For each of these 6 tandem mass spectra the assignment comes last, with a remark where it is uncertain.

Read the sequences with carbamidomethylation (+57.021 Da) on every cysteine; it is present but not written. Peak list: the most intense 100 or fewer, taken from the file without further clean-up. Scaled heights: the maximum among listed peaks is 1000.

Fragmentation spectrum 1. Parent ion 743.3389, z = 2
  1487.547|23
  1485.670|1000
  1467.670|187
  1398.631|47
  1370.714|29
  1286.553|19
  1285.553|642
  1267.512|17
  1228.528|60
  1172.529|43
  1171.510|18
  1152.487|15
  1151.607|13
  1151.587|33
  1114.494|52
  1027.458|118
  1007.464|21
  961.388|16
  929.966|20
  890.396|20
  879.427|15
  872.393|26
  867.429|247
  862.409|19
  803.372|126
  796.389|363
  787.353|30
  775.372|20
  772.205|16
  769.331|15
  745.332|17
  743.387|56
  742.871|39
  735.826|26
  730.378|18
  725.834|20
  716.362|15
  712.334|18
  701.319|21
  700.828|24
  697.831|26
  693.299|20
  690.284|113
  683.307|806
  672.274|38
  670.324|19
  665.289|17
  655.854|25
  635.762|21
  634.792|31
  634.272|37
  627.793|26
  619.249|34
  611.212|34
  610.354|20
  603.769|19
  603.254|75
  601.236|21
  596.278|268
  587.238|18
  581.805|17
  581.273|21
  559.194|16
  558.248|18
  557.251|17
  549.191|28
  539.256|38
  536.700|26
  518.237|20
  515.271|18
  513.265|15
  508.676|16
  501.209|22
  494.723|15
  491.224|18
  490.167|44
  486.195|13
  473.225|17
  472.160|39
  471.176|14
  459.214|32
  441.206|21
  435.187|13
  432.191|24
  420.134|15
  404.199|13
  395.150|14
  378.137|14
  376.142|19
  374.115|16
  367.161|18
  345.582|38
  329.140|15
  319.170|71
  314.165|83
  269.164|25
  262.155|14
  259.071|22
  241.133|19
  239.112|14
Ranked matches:
1. SIGGGSCAISGGYGSR [high, 99%]
Theoretical neutral mass: 1484.6678 Da
Precursor neutral mass: 1484.663 Da
Termini: one end was not made by the enzyme
Order taken from the database: G12-Y13, S15-R16
Peak identities:
  262.155 y(2)
  319.170 y(3)
  432.191 int. SCAI
  441.206 b(6)-H2O
  459.214 b(6)
  539.256 y(5)
  596.278 y(6)
  601.236 b(7)-H2O
  619.249 b(7)
  634.272 y(14)-H2O(2+)
  665.289 y(7)-H2O
  672.274 b(8)-H2O
  683.307 y(7)
  690.284 b(8)
  775.372 a(9)
  796.389 y(8)
  803.372 b(9)
  862.409 a(10)
  867.429 y(9)
  872.393 b(10)-H2O
  890.396 b(10)
  1027.458 y(10)
  1114.494 y(11)
  1171.510 y(12)
  1228.528 y(13)
  1285.553 y(14)
  1286.553 y(14)+i
  1398.631 y(15)
  1485.670 precursor

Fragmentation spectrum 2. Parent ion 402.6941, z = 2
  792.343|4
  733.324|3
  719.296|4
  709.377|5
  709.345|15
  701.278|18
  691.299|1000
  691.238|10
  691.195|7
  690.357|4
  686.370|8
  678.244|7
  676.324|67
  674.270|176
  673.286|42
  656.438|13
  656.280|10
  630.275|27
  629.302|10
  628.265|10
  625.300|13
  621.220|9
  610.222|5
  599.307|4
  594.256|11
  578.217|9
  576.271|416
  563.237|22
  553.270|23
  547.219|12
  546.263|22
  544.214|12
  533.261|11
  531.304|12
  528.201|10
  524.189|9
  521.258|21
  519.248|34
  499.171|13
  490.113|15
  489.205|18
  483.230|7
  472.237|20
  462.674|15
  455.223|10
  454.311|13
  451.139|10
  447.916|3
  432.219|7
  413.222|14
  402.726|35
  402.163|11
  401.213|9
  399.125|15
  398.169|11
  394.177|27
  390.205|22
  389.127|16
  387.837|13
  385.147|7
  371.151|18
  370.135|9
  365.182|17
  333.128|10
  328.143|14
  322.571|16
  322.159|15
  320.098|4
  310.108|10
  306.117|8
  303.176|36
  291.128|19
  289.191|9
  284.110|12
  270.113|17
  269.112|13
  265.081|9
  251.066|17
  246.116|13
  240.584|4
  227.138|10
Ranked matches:
1. IDGSEQR [high, 99%]
Theoretical neutral mass: 803.3773 Da
Precursor neutral mass: 803.374 Da
Order taken from the database: none
Peak identities:
  303.176 y(2)
  389.127 int. DGSE
  394.177 precursor-NH3(2+)
  402.163 int. GSEQ
  432.219 y(3)
  519.248 y(4)
  576.271 y(5)
  630.275 b(6)
  673.286 y(6)-H2O
  674.270 y(6)-NH3
  691.299 y(6)

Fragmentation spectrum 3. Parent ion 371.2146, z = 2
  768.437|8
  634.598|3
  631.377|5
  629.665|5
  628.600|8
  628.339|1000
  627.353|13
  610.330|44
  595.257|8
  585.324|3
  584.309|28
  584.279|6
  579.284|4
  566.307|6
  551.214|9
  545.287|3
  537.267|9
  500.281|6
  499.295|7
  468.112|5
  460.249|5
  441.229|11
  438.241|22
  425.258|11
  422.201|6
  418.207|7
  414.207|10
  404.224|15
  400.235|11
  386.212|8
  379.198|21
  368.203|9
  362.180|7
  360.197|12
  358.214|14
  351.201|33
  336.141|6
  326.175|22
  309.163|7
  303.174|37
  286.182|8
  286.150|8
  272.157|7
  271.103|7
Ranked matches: unidentified
Precursor neutral mass: 740.415 Da

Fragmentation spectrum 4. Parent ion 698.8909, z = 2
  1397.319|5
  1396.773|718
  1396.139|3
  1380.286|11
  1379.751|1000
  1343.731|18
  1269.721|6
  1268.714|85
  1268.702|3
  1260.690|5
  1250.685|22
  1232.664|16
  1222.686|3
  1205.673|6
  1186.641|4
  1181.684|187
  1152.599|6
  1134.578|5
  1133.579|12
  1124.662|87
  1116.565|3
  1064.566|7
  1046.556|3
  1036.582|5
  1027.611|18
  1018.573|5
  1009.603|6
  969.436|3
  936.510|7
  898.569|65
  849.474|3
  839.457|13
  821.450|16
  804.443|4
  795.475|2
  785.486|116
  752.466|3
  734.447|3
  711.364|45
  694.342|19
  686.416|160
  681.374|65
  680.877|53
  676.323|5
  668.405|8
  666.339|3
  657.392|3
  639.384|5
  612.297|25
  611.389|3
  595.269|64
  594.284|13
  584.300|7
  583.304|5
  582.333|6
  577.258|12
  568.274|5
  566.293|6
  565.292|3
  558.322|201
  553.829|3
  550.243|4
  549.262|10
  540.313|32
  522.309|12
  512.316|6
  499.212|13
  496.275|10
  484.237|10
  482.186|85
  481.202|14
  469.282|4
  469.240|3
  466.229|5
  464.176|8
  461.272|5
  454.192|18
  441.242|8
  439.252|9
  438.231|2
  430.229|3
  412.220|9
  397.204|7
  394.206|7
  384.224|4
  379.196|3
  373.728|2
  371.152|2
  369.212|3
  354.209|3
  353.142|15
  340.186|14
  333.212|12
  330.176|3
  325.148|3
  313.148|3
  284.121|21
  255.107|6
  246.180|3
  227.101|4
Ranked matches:
1. QSGPELVKPGASVK [high, 99%]
Theoretical neutral mass: 1395.7722 Da
Precursor neutral mass: 1395.767 Da
Termini: one end was not made by the enzyme
Order taken from the database: G10-A11, V13-K14
Peak identities:
  227.101 int. PE
  246.180 y(2)
  255.107 b(3)-H2O
  284.121 int. GPE
  313.148 int. PGAS
  333.212 y(3)
  340.186 int. PEL
  353.142 b(4)-NH3
  354.209 int. KPGA
  371.152 int. SGPE
  397.204 int. GPEL
  412.220 int. PGASV
  439.252 int. PELV
  461.272 y(5)
  481.202 b(5)-H2O
  482.186 b(5)-NH3
  499.212 b(5)
  540.313 y(6)-H2O
  553.829 y(11)-H2O(2+)
  558.322 y(6)
  584.300 a(6)
  594.284 b(6)-H2O
  595.269 b(6)-NH3
  612.297 b(6)
  668.405 y(7)-H2O
  686.416 y(7)
  694.342 b(7)-NH3
  711.364 b(7)
  785.486 y(8)
  821.450 b(8)-H2O
  839.457 b(8)
  898.569 y(9)
  936.510 b(9)
  1009.603 y(10)-H2O
  1027.611 y(10)
  1046.556 b(11)-H2O
  1064.566 b(11)
  1124.662 y(11)
  1181.684 y(12)
  1232.664 b(13)-H2O
  1268.714 y(13)
  1269.721 y(13)+i
  1396.773 precursor

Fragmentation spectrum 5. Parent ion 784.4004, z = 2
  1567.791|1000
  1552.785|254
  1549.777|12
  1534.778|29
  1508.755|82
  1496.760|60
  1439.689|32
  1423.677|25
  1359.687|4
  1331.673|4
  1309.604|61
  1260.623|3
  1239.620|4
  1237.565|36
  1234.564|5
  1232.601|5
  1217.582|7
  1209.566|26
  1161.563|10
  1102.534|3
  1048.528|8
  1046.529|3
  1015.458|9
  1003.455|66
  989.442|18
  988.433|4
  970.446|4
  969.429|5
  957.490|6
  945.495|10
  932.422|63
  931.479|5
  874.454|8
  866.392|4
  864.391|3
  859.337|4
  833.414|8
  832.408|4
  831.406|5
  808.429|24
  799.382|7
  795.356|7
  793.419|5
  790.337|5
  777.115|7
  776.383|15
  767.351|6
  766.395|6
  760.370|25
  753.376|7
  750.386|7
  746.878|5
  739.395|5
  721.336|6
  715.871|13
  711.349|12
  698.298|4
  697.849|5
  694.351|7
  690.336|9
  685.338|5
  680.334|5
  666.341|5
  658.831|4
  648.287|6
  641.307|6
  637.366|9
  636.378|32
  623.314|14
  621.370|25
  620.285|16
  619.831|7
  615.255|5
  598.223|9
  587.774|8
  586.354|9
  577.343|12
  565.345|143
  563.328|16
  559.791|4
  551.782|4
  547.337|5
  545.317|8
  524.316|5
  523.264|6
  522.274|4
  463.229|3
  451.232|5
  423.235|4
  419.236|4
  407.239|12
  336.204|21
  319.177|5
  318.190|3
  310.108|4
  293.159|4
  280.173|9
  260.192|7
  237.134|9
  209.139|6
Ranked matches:
1. HVVDATHGDPHALKA [medium, 80%]
2. HVVADTHGDPHALKA [very low, 10%]
The peaks leave doubt about the order of one residue pair.
Precursor neutral mass: 1566.786 Da
Peak identities, taking the likeliest candidate:
  209.139 a(2)
  237.134 b(2)
  318.190 b(3)-H2O
  336.204 b(3)
  423.235 a(4)
  451.232 b(4)
  522.274 b(5)
  623.314 b(6)
  636.378 y(6)
  666.341 y(13)(2+)
  715.871 y(14)(2+)
  760.370 b(7)
  799.382 b(8)-H2O
  808.429 y(8)
  932.422 b(9)
  945.495 y(9)
  1046.529 y(10)
  1209.566 a(12)
  1232.601 y(12)
  1237.565 b(12)
  1331.673 y(13)
  1567.791 precursor

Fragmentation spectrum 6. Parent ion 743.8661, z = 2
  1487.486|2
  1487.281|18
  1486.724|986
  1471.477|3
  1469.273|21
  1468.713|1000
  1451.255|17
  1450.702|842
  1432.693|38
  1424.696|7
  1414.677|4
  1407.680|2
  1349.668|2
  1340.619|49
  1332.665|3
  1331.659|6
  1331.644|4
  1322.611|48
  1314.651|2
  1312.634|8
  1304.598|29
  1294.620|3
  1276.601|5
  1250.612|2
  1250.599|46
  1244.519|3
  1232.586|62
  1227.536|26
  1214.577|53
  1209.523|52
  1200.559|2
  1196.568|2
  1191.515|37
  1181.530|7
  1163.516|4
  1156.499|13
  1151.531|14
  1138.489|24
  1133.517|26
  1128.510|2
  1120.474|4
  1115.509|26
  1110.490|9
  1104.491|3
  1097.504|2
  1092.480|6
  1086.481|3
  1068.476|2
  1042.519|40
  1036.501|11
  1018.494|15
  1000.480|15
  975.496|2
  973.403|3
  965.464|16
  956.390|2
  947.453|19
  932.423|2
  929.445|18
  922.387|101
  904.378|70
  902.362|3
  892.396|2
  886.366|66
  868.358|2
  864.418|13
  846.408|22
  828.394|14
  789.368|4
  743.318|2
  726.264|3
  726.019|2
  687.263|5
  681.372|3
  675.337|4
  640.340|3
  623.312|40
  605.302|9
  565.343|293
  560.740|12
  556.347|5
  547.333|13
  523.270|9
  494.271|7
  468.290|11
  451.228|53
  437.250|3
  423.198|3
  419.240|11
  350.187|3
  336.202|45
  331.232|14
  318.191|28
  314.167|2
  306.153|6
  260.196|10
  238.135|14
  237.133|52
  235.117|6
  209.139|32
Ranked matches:
1. HVVDATHGDSHALK [medium, 75%]
Precursor neutral mass: 1485.718 Da
Peak identities:
  209.139 a(2)
  237.133 b(2)
  238.135 b(2)+i
  260.196 y(2)
  318.191 b(3)-H2O
  331.232 y(3)
  336.202 b(3)
  451.228 b(4)
  468.290 y(4)
  605.302 b(6)-H2O
  623.312 b(6)
  675.337 y(13)(2+)
  846.408 y(8)-H2O
  864.418 y(8)
  932.423 b(9)
  947.453 y(9)-H2O
  965.464 y(9)
  1018.494 y(10)-H2O
  1036.501 y(10)
  1128.510 a(11)
  1133.517 y(11)-H2O
  1138.489 b(11)-H2O
  1151.531 y(11)
  1156.499 b(11)
  1209.523 b(12)-H2O
  1227.536 b(12)
  1232.586 y(12)-H2O
  1250.599 y(12)
  1312.634 a(13)
  1322.611 b(13)-H2O
  1331.659 y(13)-H2O
  1332.665 y(13)-H2O+i
  1340.619 b(13)
  1349.668 y(13)
  1486.724 precursor

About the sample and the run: The specimen is from Rattus norvegicus. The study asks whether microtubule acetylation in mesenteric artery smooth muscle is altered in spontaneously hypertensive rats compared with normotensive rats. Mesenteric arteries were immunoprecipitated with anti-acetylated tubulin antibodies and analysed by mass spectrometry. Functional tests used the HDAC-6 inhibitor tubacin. For digestion, trypsin was used. MS/MS acquired on timsTOF Pro. Processing: isotope clusters collapsed and converted to charge 1; other peaks left as measured.